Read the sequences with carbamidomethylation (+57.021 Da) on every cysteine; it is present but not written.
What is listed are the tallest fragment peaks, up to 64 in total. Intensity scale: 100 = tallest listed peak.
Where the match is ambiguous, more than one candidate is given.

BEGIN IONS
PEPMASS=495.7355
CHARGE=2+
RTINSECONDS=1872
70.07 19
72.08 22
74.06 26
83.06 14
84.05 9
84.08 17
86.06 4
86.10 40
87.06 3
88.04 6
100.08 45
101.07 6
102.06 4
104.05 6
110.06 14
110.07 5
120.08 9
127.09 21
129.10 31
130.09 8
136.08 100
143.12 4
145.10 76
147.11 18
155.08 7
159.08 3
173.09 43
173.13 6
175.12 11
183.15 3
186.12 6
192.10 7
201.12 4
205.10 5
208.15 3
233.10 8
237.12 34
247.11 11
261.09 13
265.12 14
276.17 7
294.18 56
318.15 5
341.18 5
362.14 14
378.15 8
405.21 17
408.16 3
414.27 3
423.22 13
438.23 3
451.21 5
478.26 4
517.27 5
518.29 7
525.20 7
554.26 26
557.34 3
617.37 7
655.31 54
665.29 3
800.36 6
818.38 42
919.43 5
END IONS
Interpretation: ATYTMEFK [very strong, 99%]
Modified residues: none
Monoisotopic mass: 989.4528 Da
Error: +3.7 ppm
Share of listed intensity explained: 70%
Measured neutral mass: 989.456 Da
Order not shown by the fragments: none
Fragment annotation:
- 136.08: imm(Y)
- 145.10: a2
- 294.18: y2
- 655.31: y5
- 173.09: b2
- 818.38: y6
- 237.12: int. TY-CO
- 129.10: y1-H2O
- 554.26: y4
- 74.06: imm(T)
- 147.11: y1
- 405.21: y3-H2O
- 84.08: imm(K-NH3)
- 362.14: int. TME
- 265.12: int. TY
- 423.22: y3
- 261.09: int. ME
- 247.11: int. TY-H2O
- 120.08: imm(F)
- 84.05: imm(E-H2O)
- 130.09: y1-NH3
- 233.10: int. TM
- 155.08: b2-H2O
- 525.20: int. YTME
- 276.17: y2-H2O
- 800.36: y6-H2O
- 104.05: imm(M)
- 205.10: int. TM-CO
- 919.43: y7
- 318.15: b3-H2O
- 451.21: y7-H2O++
- 102.06: imm(E)
- 408.16: int. MEF

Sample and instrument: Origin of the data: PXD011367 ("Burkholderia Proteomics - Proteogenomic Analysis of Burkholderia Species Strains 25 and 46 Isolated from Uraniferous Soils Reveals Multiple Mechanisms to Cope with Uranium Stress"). The analysed material came from Burkholderia sp. H5.7(2011). The sample: strain: SRS-46; genome: SAMN08567954; material: cells; treatment: untreated (no uranium); dose: 0 µM uranium; time: 1 day; medium: 4 M medium with 0.04% yeast extract. Proteins were cut into peptides with trypsin. Spectra were acquired on Q Exactive.